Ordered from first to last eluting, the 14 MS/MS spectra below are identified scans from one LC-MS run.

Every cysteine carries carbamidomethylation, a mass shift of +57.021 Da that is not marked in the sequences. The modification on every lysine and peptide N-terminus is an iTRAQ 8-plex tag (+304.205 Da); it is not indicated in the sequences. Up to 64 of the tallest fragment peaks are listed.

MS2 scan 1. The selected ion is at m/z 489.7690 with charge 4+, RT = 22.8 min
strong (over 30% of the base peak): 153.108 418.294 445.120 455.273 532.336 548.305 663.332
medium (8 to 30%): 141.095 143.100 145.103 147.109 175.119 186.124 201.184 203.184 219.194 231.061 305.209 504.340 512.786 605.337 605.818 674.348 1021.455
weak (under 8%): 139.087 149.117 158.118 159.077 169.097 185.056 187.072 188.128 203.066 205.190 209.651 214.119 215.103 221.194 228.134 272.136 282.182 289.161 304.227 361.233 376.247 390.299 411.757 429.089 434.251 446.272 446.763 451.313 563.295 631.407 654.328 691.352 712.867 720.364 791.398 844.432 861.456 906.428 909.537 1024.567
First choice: LNVDDADSTKNR [secure, 99%]
Bonds covered: 11 of 11; From protein: Secretogranin-3 (Scg3, P47868); Precursor neutral mass: 1955.047 Da
Identified fragments: [(159.077, "internal-DA-28"), (175.119, "y1"), (185.056, "internal-DS-18"), (186.124, "internal-NV-28"), (187.072, "internal-DA"), (203.066, "internal-DS"), (214.119, "internal-NV"), (215.103, "internal-VD"), (231.061, "internal-DD"), (272.136, "y2-17"), (289.161, "y2"), (305.209, "intact tag"), (361.233, "y3(2+)"), (390.299, "a1"), (411.757, "y4(2+)"), (418.294, "b1"), (446.272, "y5-18(2+)"), (446.763, "y5-17(2+)"), (455.273, "y5(2+)"), (504.340, "a2"), (512.786, "y6(2+)"), (532.336, "b2"), (548.305, "y7(2+)"), (605.818, "y8(2+)"), (631.407, "b3"), (654.328, "y9-18(2+)"), (663.332, "y9(2+)"), (712.867, "y10(2+)"), (844.432, "b5-17"), (861.456, "b5"), (909.537, "y5"), (1024.567, "y6")]

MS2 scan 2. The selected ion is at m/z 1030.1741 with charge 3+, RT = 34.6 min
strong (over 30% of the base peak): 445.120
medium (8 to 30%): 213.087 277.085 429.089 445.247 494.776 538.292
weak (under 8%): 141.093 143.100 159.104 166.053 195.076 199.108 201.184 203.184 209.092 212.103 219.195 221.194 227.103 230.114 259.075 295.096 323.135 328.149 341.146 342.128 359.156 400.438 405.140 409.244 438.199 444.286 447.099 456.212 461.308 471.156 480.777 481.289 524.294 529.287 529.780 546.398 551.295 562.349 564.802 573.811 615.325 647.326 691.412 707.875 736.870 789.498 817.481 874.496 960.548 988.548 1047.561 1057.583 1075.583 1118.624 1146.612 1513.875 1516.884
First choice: RLNEGNSAM(ox)ANGIEKEPETQEM(ox) [probable, 90%]
Bonds covered: 9 of 21; Precursor neutral mass: 3087.500 Da
Identified fragments: [(166.053, "y1"), (277.085, "y2-18"), (295.096, "y2"), (328.149, "internal-PET"), (359.156, "y3-64"), (405.140, "y3-18"), (409.244, "b4(2+)"), (456.212, "internal-PETQ"), (461.308, "b1"), (494.776, "b6(2+)"), (529.287, "b7-18(2+)"), (529.780, "b7-17(2+)"), (538.292, "b7(2+)"), (546.398, "a2"), (564.802, "b8-18(2+)"), (573.811, "b8(2+)"), (647.326, "b9(2+)"), (817.481, "b4"), (874.496, "b5"), (960.548, "a6"), (988.548, "b6"), (1057.583, "b7-18"), (1075.583, "b7"), (1118.624, "a8"), (1146.612, "b8")]

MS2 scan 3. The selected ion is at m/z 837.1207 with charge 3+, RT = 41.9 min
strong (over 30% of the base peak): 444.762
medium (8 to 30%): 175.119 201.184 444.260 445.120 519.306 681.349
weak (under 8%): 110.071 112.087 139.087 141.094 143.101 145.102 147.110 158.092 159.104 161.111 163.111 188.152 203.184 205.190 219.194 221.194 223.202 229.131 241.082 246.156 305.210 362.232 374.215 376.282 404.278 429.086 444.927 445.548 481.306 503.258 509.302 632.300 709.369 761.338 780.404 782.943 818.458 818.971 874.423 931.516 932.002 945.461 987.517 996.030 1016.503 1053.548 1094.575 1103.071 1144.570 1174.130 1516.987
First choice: VDEREKQAALEEEQAR [secure, 99%]
Bonds covered: 13 of 15; From protein: Phosphatidylinositol-binding clathrin assembly protein (Picalm, O55012); Precursor neutral mass: 2508.340 Da
Identified fragments: [(112.087, "R-17 immonium"), (158.092, "y1-17"), (175.119, "y1"), (229.131, "y2-17"), (246.156, "y2"), (305.210, "intact tag"), (374.215, "y3"), (376.282, "a1"), (404.278, "b1"), (503.258, "y4"), (519.306, "b2"), (632.300, "y5"), (761.338, "y6"), (780.404, "y11-17(2+)"), (782.943, "b8(2+)"), (818.458, "b9(2+)"), (818.971, "b9(2+) 13C"), (874.423, "y7"), (931.516, "y13(2+)"), (945.461, "y8"), (987.517, "y14-17(2+)"), (996.030, "y14(2+)"), (1016.503, "y9"), (1053.548, "y15(2+)"), (1144.570, "y10")]

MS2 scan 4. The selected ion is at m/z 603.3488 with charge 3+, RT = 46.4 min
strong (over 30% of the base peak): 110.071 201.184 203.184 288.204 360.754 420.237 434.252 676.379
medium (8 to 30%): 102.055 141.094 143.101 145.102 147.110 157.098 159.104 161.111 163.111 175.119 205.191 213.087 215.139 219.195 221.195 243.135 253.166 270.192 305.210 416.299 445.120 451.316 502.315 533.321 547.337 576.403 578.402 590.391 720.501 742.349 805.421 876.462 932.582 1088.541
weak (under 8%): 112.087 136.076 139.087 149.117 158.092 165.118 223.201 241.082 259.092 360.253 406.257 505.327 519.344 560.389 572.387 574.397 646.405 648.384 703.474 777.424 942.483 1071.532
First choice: ELEEAPDIRK [secure, 99%]
Bonds covered: 7 of 9; From protein: RNA polymerase II subunit A C-terminal domain phosphatase (Ctdp1, A0A0G2K0J7); Precursor neutral mass: 1807.025 Da
Identified fragments: [(102.055, "E immonium"), (112.087, "R-17 immonium"), (305.210, "intact tag"), (360.754, "y3(2+)"), (406.257, "a1"), (434.252, "b1"), (451.316, "y1"), (502.315, "y6(2+)"), (519.344, "a2"), (547.337, "b2"), (590.391, "y2-17"), (648.384, "a3"), (676.379, "b3"), (703.474, "y3-17"), (720.501, "y3"), (777.424, "a4"), (805.421, "b4"), (876.462, "b5"), (932.582, "y5"), (1088.541, "b7")]

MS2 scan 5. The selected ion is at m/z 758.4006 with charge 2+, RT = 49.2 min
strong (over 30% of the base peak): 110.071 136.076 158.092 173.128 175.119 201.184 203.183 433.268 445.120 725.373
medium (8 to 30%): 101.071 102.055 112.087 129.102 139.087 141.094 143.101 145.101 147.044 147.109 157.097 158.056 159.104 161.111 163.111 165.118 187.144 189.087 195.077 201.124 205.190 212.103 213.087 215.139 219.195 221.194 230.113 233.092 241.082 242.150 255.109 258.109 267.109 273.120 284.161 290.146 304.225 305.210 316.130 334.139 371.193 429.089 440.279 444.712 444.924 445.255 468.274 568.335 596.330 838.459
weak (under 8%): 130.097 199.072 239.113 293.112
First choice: YSTISLQEDR [probable, 90%]
Bonds covered: 3 of 9; From protein: Hyccin PI4KA lipid kinase complex subunit 2 (Hycc2, A0ABK0LQQ4); Precursor neutral mass: 1514.787 Da
Identified fragments: [(101.071, "Q immonium"), (102.055, "E immonium"), (112.087, "R-17 immonium"), (136.076, "Y immonium"), (158.092, "y1-17"), (175.119, "y1"), (273.120, "y2-17"), (290.146, "y2"), (305.210, "intact tag"), (440.279, "a1"), (468.274, "b1"), (838.459, "b5-18")]

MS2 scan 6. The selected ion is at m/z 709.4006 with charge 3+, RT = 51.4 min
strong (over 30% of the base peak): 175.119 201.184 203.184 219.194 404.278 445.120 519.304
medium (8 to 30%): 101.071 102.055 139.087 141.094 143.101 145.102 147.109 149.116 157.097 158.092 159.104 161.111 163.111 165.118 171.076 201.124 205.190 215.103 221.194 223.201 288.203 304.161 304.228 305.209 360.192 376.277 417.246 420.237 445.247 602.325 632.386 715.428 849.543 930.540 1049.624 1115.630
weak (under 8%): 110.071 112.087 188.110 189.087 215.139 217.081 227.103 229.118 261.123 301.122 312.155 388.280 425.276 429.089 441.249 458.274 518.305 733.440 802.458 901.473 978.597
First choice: VDLTSEQAEKLER [secure, 99%]
Bonds covered: 10 of 12; Precursor neutral mass: 2125.180 Da
Identified fragments: [(101.071, "Q immonium"), (102.055, "E immonium"), (112.087, "R-17 immonium"), (158.092, "y1-17"), (175.119, "y1"), (304.161, "y2"), (305.209, "intact tag"), (404.278, "b1"), (417.246, "y3"), (425.276, "y4(2+)"), (519.304, "b2"), (632.386, "b3"), (715.428, "b4-18"), (733.440, "b4"), (802.458, "b5-18"), (849.543, "y4"), (978.597, "y5"), (1049.624, "y6")]

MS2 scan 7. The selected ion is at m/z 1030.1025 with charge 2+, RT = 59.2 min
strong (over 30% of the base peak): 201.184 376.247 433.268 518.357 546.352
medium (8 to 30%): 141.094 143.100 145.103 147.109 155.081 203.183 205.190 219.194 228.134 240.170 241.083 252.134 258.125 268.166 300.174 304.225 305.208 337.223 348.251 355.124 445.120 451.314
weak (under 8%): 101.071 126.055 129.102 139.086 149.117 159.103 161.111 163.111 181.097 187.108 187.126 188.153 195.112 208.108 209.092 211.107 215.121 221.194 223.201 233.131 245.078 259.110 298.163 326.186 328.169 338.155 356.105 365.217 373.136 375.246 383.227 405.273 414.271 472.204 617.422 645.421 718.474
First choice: AGIVQEDVQPPGLK [probable, 90%]
Bonds covered: 6 of 13; From protein: Small integral membrane protein 20 (Smim20, C0HLM6); Precursor neutral mass: 2058.190 Da
Identified fragments: [(101.071, "Q immonium"), (252.134, "internal-PPG"), (268.166, "internal-PGL"), (305.208, "intact tag"), (348.251, "a1"), (355.124, "internal-QED-18"), (365.217, "internal-PPGL"), (373.136, "internal-QED"), (376.247, "b1"), (405.273, "a2"), (433.268, "b2"), (451.314, "y1"), (472.204, "internal-VQED"), (518.357, "a3"), (546.352, "b3"), (617.422, "a4"), (645.421, "b4"), (718.474, "y4")]

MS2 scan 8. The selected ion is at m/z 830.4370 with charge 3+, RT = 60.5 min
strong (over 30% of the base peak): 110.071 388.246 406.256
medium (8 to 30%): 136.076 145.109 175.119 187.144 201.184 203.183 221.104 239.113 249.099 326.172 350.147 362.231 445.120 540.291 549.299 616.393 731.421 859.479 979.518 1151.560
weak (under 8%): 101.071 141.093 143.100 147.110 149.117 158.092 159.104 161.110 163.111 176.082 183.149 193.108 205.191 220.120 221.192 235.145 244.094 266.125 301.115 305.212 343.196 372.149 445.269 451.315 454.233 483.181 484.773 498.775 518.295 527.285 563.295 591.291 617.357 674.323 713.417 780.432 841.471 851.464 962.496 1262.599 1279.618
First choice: TPLDQHTLQGDQAYVETIR [secure, 99%]
Bonds covered: 14 of 18; Precursor neutral mass: 2488.289 Da
Identified fragments: [(101.071, "Q immonium"), (110.071, "H immonium"), (136.076, "Y immonium"), (158.092, "y1-17"), (175.119, "y1"), (221.104, "internal-HT-18"), (239.113, "internal-HT"), (244.094, "internal-DQ"), (266.125, "internal-QH"), (301.115, "internal-QGD"), (305.212, "intact tag"), (326.172, "internal-PLD"), (343.196, "internal-TLQ"), (372.149, "internal-GDQA"), (406.256, "b1"), (454.233, "internal-PLDQ"), (498.775, "b6(2+)"), (518.295, "y4"), (540.291, "b7-18(2+)"), (549.299, "b7(2+)"), (591.291, "internal-PLDQH"), (616.393, "b3"), (617.357, "y5"), (713.417, "b4-18"), (731.421, "b4"), (780.432, "y6"), (841.471, "b5-18"), (851.464, "y7"), (859.479, "b5"), (962.496, "y8-17"), (979.518, "y8"), (1151.560, "y10"), (1262.599, "y11-17"), (1279.618, "y11")]

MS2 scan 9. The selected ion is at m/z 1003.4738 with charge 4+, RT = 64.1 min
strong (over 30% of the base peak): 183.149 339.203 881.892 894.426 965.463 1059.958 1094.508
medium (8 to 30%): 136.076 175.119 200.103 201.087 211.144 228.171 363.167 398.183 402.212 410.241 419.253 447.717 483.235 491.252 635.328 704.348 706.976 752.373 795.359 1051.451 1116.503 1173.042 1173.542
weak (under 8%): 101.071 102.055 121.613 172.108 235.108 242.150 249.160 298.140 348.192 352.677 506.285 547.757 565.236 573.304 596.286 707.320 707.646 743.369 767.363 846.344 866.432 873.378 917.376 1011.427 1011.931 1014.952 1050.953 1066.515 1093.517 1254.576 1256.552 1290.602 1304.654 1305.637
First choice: NSECVAEPIQAYIIPSGDAHQSEYIAPCDCRR [secure, 99%]
Bonds covered: 16 of 31; From protein: Xaa-Pro aminopeptidase 1 (Xpnpep1, O54975); Precursor neutral mass: 4009.866 Da
Identified fragments: [(101.071, "Q immonium"), (102.055, "E immonium"), (136.076, "Y immonium"), (172.108, "internal-QA-28"), (175.119, "y1"), (183.149, "internal-PI-28"), (200.103, "internal-QA"), (201.087, "internal-AE"), (211.144, "internal-PI"), (235.108, "internal-AY"), (242.150, "internal-IQ"), (298.140, "internal-AEP"), (339.203, "internal-PIQ"), (348.192, "internal-AYI"), (363.167, "internal-QAY"), (410.241, "internal-PIQA"), (419.253, "b1"), (491.252, "y3"), (506.285, "b2"), (565.236, "internal-PSGDAH"), (573.304, "internal-PIQAY"), (635.328, "b3"), (706.976, "y18(3+)"), (707.320, "y18(3+) 13C"), (707.646, "y18(3+) 13C2"), (767.363, "a4"), (795.359, "b4"), (866.432, "a5"), (873.378, "y14-17(2+)"), (881.892, "y14(2+)"), (894.426, "b5"), (917.376, "y7-17"), (965.463, "b6"), (1011.427, "y17(2+)"), (1011.931, "y17(2+) 13C"), (1050.953, "y18-18(2+)"), (1051.451, "y18-17(2+)"), (1059.958, "y18(2+)"), (1066.515, "a7"), (1094.508, "b7"), (1116.503, "y19(2+)"), (1173.042, "y20(2+)"), (1173.542, "b8-18"), (1254.576, "y21(2+)"), (1304.654, "b9"), (1305.637, "b9 13C")]

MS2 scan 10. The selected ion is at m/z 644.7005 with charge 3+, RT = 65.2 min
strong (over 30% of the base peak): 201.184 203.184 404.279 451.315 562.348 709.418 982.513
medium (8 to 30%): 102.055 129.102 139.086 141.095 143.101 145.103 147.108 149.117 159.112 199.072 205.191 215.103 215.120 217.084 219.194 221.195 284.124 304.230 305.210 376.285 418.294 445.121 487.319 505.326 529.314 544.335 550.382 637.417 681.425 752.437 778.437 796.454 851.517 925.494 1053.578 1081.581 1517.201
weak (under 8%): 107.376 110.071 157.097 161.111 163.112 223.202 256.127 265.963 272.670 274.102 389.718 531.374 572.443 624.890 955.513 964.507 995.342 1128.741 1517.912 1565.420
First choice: VTGFSEGVVDSVK [secure, 99%]
Bonds covered: 12 of 12; From protein: Transmembrane and coiled-coil domain family 1 (Tmcc1, D3ZH14); Precursor neutral mass: 1931.080 Da
Identified fragments: [(102.055, "E immonium"), (129.102, "internal-GV-28"), (157.097, "internal-GV"), (199.072, "internal-SE-18"), (215.103, "internal-VD"), (217.084, "internal-SE"), (274.102, "internal-SEG"), (305.210, "intact tag"), (376.285, "a1"), (404.279, "b1"), (451.315, "y1"), (487.319, "b2-18"), (505.326, "b2"), (544.335, "b3-18"), (550.382, "y2"), (562.348, "b3"), (637.417, "y3"), (681.425, "a4"), (709.418, "b4"), (752.437, "y4"), (778.437, "b5-18"), (796.454, "b5"), (851.517, "y5"), (925.494, "b6"), (964.507, "b7-18"), (982.513, "b7"), (1053.578, "a8"), (1081.581, "b8")]

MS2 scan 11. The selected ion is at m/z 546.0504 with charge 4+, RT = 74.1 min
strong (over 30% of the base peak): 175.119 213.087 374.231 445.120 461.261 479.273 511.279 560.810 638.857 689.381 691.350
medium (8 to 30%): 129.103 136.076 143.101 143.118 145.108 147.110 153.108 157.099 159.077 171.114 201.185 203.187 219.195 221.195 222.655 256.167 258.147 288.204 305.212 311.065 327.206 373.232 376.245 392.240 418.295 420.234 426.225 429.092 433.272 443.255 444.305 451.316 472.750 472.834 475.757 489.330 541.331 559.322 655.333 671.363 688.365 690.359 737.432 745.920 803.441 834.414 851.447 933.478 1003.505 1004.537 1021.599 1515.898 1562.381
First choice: SSPDLTGVVAVYEDLRR [secure, 99%]
Bonds covered: 14 of 16; From protein: Target of myb1 homolog (Chicken), isoform CRA_a (Tom1, A6JY95); Precursor neutral mass: 2180.172 Da
Identified fragments: [(129.103, "internal-GV-28"), (136.076, "Y immonium"), (143.118, "internal-VA-28"), (157.099, "internal-GV"), (159.077, "internal-TG"), (171.114, "internal-VA"), (175.119, "y1"), (213.087, "internal-PD"), (222.655, "y3(2+)"), (256.167, "internal-GVV"), (258.147, "internal-TGV"), (305.212, "intact tag"), (327.206, "internal-GVVA"), (392.240, "b1"), (426.225, "y6(2+)"), (444.305, "y3"), (461.261, "b2-18"), (475.757, "y7(2+)"), (479.273, "b2"), (511.279, "y8(2+)"), (541.331, "y4-18"), (559.322, "y4"), (560.810, "y9(2+)"), (638.857, "y11(2+)"), (671.363, "y5-17"), (688.365, "y5"), (689.381, "y12(2+)"), (691.350, "b4"), (737.432, "y13-17(2+)"), (745.920, "y13(2+)"), (803.441, "y14(2+)"), (834.414, "y6-17"), (851.447, "y6"), (933.478, "y7-17"), (1003.505, "y8-18"), (1004.537, "y8-17")]

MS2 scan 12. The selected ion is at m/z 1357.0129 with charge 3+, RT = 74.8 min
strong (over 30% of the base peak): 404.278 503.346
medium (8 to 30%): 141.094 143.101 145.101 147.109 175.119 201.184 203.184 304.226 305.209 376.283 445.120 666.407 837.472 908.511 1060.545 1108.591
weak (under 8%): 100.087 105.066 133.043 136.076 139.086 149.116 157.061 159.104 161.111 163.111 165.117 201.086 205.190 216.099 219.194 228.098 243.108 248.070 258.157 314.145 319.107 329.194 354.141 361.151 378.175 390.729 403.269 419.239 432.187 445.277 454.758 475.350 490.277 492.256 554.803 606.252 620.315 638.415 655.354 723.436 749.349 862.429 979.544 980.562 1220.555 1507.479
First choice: VVYGGGAAEISCALAVSQEADKCPTLEQYAM(ox)R [probable, 90%]
Bonds covered: 9 of 31; From protein: T-complex protein 1 subunit epsilon (Cct5, Q68FQ0); Precursor neutral mass: 4068.017 Da
Identified fragments: [(133.043, "C(cam) immonium"), (136.076, "Y immonium"), (175.119, "y1"), (201.086, "internal-AE"), (216.099, "internal-SQ"), (243.108, "internal-GGGA"), (248.070, "internal-SC"), (258.157, "y2-64"), (305.209, "intact tag"), (319.107, "internal-SCA"), (329.194, "y3-64"), (361.151, "internal-ISC"), (376.283, "a1"), (404.278, "b1"), (432.187, "internal-ISCA"), (475.350, "a2"), (492.256, "y4-64"), (503.346, "b2"), (620.315, "y5-64"), (638.415, "a3"), (666.407, "b3"), (723.436, "b4"), (749.349, "y6-64"), (837.472, "b6"), (862.429, "y7-64"), (908.511, "b7"), (979.544, "b8"), (980.562, "b8 13C"), (1060.545, "y9-64"), (1108.591, "b9"), (1220.555, "y10-64")]

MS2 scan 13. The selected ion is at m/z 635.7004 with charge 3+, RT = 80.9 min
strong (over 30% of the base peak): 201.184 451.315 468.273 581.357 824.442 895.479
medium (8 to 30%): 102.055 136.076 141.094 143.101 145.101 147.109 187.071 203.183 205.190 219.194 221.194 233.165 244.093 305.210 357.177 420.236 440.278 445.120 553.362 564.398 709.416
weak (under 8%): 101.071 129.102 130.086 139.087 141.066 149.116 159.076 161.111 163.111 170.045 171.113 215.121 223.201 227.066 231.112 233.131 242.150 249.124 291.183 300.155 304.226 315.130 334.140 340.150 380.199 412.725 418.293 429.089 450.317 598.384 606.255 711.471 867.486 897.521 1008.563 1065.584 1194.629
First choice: YLQDALGEFIK [secure, 99%]
Bonds covered: 10 of 10; From protein: Disabled homolog 2-interacting protein (Dab2ip, Q6P730); Precursor neutral mass: 1904.079 Da
Identified fragments: [(101.071, "Q immonium"), (102.055, "E immonium"), (136.076, "Y immonium"), (159.076, "internal-DA-28"), (171.113, "internal-LG"), (187.071, "internal-DA"), (242.150, "internal-LQ"), (244.093, "internal-QD"), (300.155, "internal-DAL"), (305.210, "intact tag"), (315.130, "internal-QDA"), (334.140, "internal-GEF"), (357.177, "internal-LQD"), (440.278, "a1"), (451.315, "y1"), (468.273, "b1"), (553.362, "a2"), (564.398, "y2"), (581.357, "b2"), (709.416, "b3"), (711.471, "y3"), (824.442, "b4"), (867.486, "a5"), (895.479, "b5"), (1008.563, "b6"), (1065.584, "b7"), (1194.629, "b8")]

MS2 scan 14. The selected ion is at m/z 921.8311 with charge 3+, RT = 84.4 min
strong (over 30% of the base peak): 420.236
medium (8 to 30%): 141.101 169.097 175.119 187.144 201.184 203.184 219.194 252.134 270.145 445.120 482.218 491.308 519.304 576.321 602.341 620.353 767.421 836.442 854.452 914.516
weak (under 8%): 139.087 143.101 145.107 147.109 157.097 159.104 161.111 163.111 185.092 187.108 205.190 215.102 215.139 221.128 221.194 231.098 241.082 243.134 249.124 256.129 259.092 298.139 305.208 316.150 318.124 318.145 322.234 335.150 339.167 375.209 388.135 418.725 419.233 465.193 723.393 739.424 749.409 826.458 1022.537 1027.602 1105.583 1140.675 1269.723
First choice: DVTFSPATIEEELIKFCR [secure, 99%]
Bonds covered: 13 of 17; Precursor neutral mass: 2762.471 Da
Identified fragments: [(141.101, "internal-PA-28"), (157.097, "internal-SP-28"), (169.097, "internal-PA"), (175.119, "y1"), (185.092, "internal-SP"), (187.144, "internal-TI-28"), (215.139, "internal-TI"), (221.128, "internal-TF-28"), (231.098, "internal-EE-28"), (241.082, "internal-EE-18"), (243.134, "internal-IE"), (249.124, "internal-TF"), (252.134, "internal-PAT-18"), (256.129, "internal-SPA"), (259.092, "internal-EE"), (270.145, "internal-PAT"), (305.208, "intact tag"), (318.124, "y2-17"), (335.150, "y2"), (388.135, "internal-EEE"), (420.236, "b1"), (465.193, "y3-17"), (482.218, "y3"), (491.308, "a2"), (519.304, "b2"), (602.341, "b3-18"), (620.353, "b3"), (739.424, "a4"), (749.409, "b4-18"), (767.421, "b4"), (826.458, "a5"), (836.442, "b5-18"), (854.452, "b5"), (914.516, "y4"), (1022.537, "b7"), (1027.602, "y5"), (1105.583, "b8-18"), (1140.675, "y6"), (1269.723, "y7")]

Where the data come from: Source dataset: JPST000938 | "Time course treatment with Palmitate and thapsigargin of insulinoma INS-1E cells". Sample origin: Rattus rattus. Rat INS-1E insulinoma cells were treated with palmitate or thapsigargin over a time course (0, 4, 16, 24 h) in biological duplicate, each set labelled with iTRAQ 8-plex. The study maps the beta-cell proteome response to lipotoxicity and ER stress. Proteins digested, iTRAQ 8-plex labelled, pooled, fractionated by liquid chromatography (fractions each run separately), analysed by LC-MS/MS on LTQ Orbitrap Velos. Sample conditions: material: INS-1E insulinoma cells; strain: INS-1E. Digestion of the proteins employed trypsin. For these measurements the instrument was LTQ Orbitrap Velos and fragmentation was done by HCD.